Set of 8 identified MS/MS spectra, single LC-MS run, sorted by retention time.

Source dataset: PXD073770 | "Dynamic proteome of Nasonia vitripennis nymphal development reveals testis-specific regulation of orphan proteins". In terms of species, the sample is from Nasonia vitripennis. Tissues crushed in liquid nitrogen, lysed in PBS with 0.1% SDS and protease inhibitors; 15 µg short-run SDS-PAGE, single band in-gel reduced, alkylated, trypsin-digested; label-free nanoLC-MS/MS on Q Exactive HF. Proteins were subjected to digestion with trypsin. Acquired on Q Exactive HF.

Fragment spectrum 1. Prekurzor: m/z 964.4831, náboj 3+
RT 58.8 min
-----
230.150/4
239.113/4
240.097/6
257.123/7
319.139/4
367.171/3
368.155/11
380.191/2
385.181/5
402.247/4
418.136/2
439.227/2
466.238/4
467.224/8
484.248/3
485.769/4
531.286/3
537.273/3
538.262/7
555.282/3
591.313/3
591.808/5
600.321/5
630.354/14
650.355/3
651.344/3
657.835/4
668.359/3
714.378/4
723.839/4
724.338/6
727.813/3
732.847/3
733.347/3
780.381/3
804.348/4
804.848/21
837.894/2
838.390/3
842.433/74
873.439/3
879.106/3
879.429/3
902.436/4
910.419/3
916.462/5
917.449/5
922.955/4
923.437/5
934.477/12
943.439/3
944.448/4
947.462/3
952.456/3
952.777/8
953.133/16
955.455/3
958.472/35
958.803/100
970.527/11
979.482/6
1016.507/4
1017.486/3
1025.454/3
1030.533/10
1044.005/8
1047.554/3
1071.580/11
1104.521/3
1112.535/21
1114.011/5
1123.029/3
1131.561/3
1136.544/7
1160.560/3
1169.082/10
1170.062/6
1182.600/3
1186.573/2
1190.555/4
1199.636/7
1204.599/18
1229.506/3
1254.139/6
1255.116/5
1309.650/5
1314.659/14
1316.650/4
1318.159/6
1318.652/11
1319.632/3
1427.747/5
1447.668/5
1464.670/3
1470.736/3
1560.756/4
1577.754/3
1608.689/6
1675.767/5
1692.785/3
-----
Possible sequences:
#1 QQQVALHEIC(cam)QEIDQTKPDVEQVR: 0.99
Fragment ions: 958.80: parent-NH3(3+); 842.43: y7; 958.47: parent-H2O(3+); 1112.54: y18(2+); 1204.60: y20(2+); 1314.66: y11; 630.35: y5; 934.48: b8; 970.53: y8; 368.16: b3-NH3; 1071.58: y9; 1318.65: y22(2+) isotope; 1030.53: b9-NH3; 1169.08: y19(2+); 467.22: b4-NH3; 1044.01: y17(2+); 1199.64: y10; 538.26: b5-NH3; 257.12: b2; 724.34: b12-NH3(2+); 1254.14: y21(2+); 240.10: b2-NH3; 1318.16: y22(2+); 979.48: y16(2+); 1427.75: y12; 1447.67: b12-NH3; 1675.77: b14-NH3; 385.18: b3; 916.46: b8-H2O; 600.32: y10(2+); 917.45: b8-NH3; 591.81: y10-NH3(2+); 1560.76: b13-NH3; 723.84: b12-H2O(2+); 714.38: y12(2+); 466.24: b4-H2O; 402.25: y3; 1190.56: b10-NH3; 922.96: y15(2+); 657.84: y11(2+); 239.11: b2-H2O; 230.15: TK internal; 1016.51: b17-H2O(2+); 485.77: y8(2+); 367.17: b3-H2O; 555.28: b5; 1047.55: b9; 484.25: b4; 537.27: b5-H2O; 591.31: y10-H2O(2+); 531.29: y4; 952.46: b16-H2O(2+); 733.35: b12(2+) isotope; 1123.03: b19-NH3(2+); 838.39: b14-NH3(2+); 1464.67: b12; 1692.79: b14; 650.36: b6-H2O; 879.11: y22(3+); 780.38: b13-H2O(2+); 651.34: b6-NH3; 1131.56: b19(2+); 732.85: b12(2+); 1577.75: b13; 1160.56: y19-NH3(2+); 1182.60: y10-NH3; 380.19: LHE internal; 837.89: b14-H2O(2+); 418.14: C(cam)QE internal

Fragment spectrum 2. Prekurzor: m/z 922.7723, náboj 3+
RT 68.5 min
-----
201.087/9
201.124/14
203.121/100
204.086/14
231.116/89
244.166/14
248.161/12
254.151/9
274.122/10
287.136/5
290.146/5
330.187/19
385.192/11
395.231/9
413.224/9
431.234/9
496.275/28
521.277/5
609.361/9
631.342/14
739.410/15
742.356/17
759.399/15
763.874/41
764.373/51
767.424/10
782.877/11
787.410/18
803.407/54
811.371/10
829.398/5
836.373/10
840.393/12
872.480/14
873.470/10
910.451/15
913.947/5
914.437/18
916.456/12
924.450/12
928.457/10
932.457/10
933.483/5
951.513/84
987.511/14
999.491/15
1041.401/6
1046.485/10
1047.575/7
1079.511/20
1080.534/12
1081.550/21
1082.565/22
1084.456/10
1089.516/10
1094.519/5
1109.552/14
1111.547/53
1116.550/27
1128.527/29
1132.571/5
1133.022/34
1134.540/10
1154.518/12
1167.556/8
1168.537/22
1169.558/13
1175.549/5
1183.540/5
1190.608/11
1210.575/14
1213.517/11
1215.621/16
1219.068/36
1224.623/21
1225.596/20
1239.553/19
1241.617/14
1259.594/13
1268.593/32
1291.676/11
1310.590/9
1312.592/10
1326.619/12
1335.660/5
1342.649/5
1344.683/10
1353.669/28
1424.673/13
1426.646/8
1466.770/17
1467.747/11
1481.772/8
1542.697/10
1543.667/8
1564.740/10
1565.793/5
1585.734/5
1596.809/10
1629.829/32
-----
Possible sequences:
#1 MVVTASSEDGGHEIEIC(cam)PSGTITFTK: 0.99
Fragment ions: 203.12: a2; 231.12: b2; 951.51: y9; 1111.55: y10; 1219.07: y23(2+); 1133.02: y21(2+); 1268.59: y24(2+); 1353.67: y12; 496.28: y4; 1168.54: y22(2+); 1224.62: y11; 330.19: b3; 1466.77: y13; 201.12: VT internal; 1259.59: y24-H2O(2+); 248.16: y2; 767.42: y7; 274.12: IC(cam) internal; 1542.70: b15; 1089.52: y20(2+); 395.23: y3; 1310.59: b25(2+); 609.36: y5; 413.22: b4-H2O; 431.23: b4; 1094.52: y10-NH3; 1335.66: y12-H2O
Another precursor seems to contribute: AYHEQLSVSEITNAC(cam)FEPANQMVK, 3+, precursor 922.77. Ions: 742.36: b6; 787.41: y7; 916.46: y8; 928.46: b8

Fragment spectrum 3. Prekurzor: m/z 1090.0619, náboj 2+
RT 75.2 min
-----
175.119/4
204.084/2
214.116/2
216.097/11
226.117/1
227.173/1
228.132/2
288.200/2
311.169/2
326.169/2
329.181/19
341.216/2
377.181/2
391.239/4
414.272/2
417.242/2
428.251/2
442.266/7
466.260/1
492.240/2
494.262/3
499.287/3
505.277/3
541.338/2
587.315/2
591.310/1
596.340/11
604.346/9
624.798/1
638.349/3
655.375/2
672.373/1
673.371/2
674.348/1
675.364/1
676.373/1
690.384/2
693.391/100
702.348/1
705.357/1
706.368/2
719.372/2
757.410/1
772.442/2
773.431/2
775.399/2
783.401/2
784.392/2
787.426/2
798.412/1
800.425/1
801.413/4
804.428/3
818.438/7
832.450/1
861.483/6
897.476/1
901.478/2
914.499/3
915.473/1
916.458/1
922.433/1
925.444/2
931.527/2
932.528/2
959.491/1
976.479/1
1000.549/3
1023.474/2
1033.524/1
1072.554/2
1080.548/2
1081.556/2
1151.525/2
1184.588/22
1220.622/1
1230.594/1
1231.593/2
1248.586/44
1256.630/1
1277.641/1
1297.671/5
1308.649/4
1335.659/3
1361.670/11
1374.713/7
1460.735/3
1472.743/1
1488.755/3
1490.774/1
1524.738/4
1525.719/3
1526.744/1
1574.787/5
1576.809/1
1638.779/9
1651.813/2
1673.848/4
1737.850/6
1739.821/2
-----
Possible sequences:
#1 TNLIVNYLPQTM(ox)TQEEIR: 0.99
Fragment ions: 1248.59: y10; 1184.59: y10-CH4SO; 329.18: b3; 1361.67: y11; 216.10: b2; 1638.78: y13; 442.27: b4; 818.44: b7; 1737.85: y14; 1297.67: y11-CH4SO; 1574.79: y13-CH4SO; 1524.74: y12; 175.12: y1; 801.41: b7-NH3; 1673.85: y14-CH4SO; 1460.74: y12-CH4SO; 638.35: b6-NH3; 1488.76: b13-NH3; 914.50: b8-NH3; 932.53: b8 isotope; 541.34: b5; 931.53: b8; 414.27: a4; 1081.56: parent-NH3(2+); 377.18: VNY internal; 1151.53: y9; 775.40: y6; 1023.47: y8; 341.22: NLI internal; 288.20: y2; 1231.59: y10-H2O isotope; 311.17: b3-H2O; 655.38: b6; 417.24: y3; 800.43: b7-H2O; 624.80: y10(2+); 922.43: y7; 1230.59: y10-H2O; 674.35: y5

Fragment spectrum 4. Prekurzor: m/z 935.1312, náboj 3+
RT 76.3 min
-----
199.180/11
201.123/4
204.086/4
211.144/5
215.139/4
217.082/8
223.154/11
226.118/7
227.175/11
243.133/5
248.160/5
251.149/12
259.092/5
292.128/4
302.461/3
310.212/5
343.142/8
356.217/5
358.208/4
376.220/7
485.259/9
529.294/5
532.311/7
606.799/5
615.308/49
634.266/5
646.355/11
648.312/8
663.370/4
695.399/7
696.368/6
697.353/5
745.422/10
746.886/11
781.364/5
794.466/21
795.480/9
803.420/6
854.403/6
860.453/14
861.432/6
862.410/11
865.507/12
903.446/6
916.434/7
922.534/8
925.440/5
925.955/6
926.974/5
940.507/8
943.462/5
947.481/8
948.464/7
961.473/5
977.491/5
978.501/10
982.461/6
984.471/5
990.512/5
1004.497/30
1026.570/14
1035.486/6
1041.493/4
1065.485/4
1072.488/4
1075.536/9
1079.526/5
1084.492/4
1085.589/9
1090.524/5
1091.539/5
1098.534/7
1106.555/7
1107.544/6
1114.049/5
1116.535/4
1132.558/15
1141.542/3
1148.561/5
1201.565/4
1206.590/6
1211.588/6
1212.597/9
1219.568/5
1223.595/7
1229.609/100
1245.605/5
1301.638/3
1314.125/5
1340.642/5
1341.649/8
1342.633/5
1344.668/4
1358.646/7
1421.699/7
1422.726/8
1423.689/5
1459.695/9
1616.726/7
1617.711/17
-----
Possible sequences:
#1 LLEEPLVAGYC(cam)VTEPGAGSDVNGVQTK: 0.99
Fragment ions: 1229.61: y13; 615.31: y13(2+); 1004.50: y10; 794.47: b7; 1132.56: y12; 860.45: y8; 865.51: b8; 199.18: a2; 227.18: b2; 646.36: y6; 745.42: y7; 1085.59: b10; 1212.60: y13-NH3; 1459.70: y15; 1075.54: y11; 485.26: b4; 922.53: b9; 947.48: y9; 1341.65: y14-NH3; 376.22: y3; 532.31: y5; 226.12: PGA internal; 695.40: b6; 1358.65: y14; 1211.59: y13-H2O; 310.21: PLV internal; 1245.61: b11; 211.14: PL internal; 1340.64: y14-H2O; 259.09: EE internal; 356.22: b3; 243.13: LE internal; 606.80: y13-NH3(2+); 248.16: y2; 358.21: y3-H2O; 215.14: LE-CO internal; 292.13: AGY internal; 201.12: VT internal; 1344.67: b12

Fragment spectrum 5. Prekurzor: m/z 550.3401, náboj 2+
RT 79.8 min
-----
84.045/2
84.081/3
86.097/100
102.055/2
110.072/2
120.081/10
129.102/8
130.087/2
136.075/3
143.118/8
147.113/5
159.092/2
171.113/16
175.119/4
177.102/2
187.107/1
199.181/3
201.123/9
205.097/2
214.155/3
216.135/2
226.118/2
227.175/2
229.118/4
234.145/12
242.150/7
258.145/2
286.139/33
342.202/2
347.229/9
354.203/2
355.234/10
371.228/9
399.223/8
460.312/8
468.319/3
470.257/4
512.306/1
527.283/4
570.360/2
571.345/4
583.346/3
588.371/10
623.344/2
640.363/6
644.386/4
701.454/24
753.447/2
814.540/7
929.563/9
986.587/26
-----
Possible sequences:
#1 IGDILQIISK: 0.99
Fragment ions: 86.10: imm. L/I; 286.14: b3; 986.59: y9; 701.45: y6; 171.11: b2; 234.15: y2; 355.23: ILQ internal; 588.37: y5; 371.23: a4; 347.23: y3; 201.12: IS internal; 929.56: y8; 460.31: y4; 129.10: y1-H2O; 143.12: a2; 399.22: b4; 814.54: y7; 242.15: LQ internal; 640.36: b6; 147.11: y1; 571.35: y5-NH3; 470.26: DILQ internal; 229.12: DI internal; 199.18: IL-CO internal; 84.08: imm. K-NH3; 468.32: ILQI internal; 214.16: LQ-CO internal; 227.18: IL internal; 623.34: b6-NH3; 130.09: y1-NH3; 753.45: b7; 258.15: a3; 342.20: DIL internal; 570.36: y5-H2O; 216.14: y2-H2O; 84.05: imm. Q-NH3; 512.31: b5

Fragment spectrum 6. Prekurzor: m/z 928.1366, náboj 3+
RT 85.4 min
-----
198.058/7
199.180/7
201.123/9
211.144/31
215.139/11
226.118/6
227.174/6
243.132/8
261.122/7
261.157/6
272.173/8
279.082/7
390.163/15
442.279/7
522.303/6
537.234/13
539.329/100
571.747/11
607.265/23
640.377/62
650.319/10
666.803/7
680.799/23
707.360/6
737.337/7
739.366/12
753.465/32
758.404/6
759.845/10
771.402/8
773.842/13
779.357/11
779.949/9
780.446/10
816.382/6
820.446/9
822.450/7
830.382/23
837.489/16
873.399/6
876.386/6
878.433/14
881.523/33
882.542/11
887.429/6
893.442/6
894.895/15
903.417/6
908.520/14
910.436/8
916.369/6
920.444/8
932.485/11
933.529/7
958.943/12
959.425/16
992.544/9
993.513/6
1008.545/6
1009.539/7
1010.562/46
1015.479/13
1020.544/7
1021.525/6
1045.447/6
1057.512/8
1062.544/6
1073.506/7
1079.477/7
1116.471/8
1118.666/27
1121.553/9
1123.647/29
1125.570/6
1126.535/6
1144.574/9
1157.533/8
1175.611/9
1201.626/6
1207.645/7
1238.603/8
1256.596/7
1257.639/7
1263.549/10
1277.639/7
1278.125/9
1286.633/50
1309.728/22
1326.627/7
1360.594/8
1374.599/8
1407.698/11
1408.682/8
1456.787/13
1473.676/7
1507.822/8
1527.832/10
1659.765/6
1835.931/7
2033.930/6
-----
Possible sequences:
#1 LPPSFGGGFEHEAFWLEQLTPPAVR: 0.99
Fragment ions: 539.33: y5; 640.38: y6; 1286.63: y23(2+); 1010.56: y9; 881.52: y8; 753.47: y7; 211.14: b2; 1123.65: y10; 830.38: b15(2+); 1309.73: y11; 1015.48: b18(2+); 1456.79: y12; 215.14: LT internal; 1527.83: y13; 1278.13: y23-NH3(2+); 992.54: y9-H2O; 243.13: LE internal; 1277.64: y23-H2O(2+); 1473.68: b14; 442.28: y4; 737.34: b14(2+); 1326.63: b13; 1659.77: b15; 522.30: y5-NH3; 1126.54: b11
Another precursor seems to contribute: GKEAPQLLAPIPYEFIA, 2+, precursor 929.01. Ions: 739.37: y6; 837.49: b8; 908.52: b9; 1020.54: y9; 1507.82: b14

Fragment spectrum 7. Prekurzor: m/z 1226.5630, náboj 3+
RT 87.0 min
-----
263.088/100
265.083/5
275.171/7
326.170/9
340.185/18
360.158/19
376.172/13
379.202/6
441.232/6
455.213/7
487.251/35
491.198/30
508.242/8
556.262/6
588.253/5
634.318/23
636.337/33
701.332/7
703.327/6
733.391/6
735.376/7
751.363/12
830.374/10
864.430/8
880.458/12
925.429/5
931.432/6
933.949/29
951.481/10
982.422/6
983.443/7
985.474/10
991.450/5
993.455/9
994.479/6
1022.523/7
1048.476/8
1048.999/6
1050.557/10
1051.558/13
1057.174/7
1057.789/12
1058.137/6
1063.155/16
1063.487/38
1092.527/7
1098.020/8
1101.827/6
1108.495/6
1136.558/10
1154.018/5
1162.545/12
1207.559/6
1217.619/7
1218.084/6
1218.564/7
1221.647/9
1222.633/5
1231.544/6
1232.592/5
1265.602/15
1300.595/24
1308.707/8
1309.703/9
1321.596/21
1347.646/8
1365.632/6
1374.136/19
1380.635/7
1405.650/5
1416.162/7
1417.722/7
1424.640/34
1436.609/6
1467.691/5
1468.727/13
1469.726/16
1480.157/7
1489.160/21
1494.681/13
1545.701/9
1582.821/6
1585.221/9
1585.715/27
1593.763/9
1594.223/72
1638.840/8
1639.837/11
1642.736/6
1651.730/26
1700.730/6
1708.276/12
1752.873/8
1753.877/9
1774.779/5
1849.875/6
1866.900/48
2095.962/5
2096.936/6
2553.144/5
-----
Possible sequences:
#1 MMIDPLETFFEEVNDPFKNDENASIDKETMK: 0.99
Fragment ions: 263.09: b2; 1594.22: y27(2+); 1866.90: y16; 1424.64: y24(2+); 636.34: y5; 491.20: b4; 933.95: y16(2+); 1585.72: b27(2+); 1651.73: y28(2+); 1300.60: y22(2+); 1489.16: y25(2+); 360.16: MID internal; 1374.14: y23(2+); 340.19: PLE internal; 1265.60: y11; 1494.68: y13; 376.17: b3; 1708.28: y29(2+); 1162.55: y20(2+); 751.36: y6; 830.37: b7; 951.48: y8; 1136.56: y10; 1585.22: y27-H2O(2+); 326.17: IDP internal; 1545.70: y26(2+); 1048.48: y18(2+); 508.24: y4; 1098.02: y19(2+); 1218.56: y21-NH3(2+); 455.21: DPLE internal; 1416.16: y24-NH3(2+); 701.33: b6; 1380.64: y12; 1480.16: y25-H2O(2+); 1022.52: y9; 379.20: y3; 1207.56: b10-H2O; 931.43: b8; 1642.74: y28-H2O(2+); 441.23: PLET internal; 1849.88: y16-NH3; 1365.63: y23-NH3(2+); 2095.96: y18; 991.45: y17(2+); 1154.02: y20-NH3(2+); 588.25: b5; 925.43: y16-NH3(2+)

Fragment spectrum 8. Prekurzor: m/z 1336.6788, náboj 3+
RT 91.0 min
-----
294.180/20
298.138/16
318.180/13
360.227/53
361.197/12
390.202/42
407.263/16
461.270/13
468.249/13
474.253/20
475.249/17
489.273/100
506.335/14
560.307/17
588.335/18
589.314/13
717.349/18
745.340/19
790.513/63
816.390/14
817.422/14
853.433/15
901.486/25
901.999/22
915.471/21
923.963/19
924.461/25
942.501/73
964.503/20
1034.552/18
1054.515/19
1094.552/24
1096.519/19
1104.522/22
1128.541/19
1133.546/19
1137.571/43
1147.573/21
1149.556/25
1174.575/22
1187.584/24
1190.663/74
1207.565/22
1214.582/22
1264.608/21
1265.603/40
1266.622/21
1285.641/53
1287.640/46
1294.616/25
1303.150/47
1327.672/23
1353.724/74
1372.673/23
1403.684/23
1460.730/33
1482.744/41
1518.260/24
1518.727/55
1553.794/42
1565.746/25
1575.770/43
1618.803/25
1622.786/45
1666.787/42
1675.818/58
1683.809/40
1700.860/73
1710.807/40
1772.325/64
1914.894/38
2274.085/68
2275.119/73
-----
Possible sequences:
#1 VFLEVANSIDDTVFAISSNADVFAEYGVEDGKVVLFK: 0.90
Fragment ions: 489.27: b4; 1190.66: y11; 1353.72: y12; 1700.86: y15; 2274.09: y21; 790.51: y7; 360.23: b3; 1303.15: y24(2+); 1137.57: y21(2+); 1666.79: y31-NH3(2+); 390.20: FLE internal; 1553.79: y14; 1710.81: y32(2+); 1460.73: y27(2+); 1294.62: y24-NH3(2+); 1565.75: y29-H2O(2+); 1518.26: y28(2+); 1403.68: b13; 294.18: y2; 1128.54: y21-H2O(2+); 588.34: b5; 407.26: y3; 506.34: y4; 461.27: a4; 318.18: VFA internal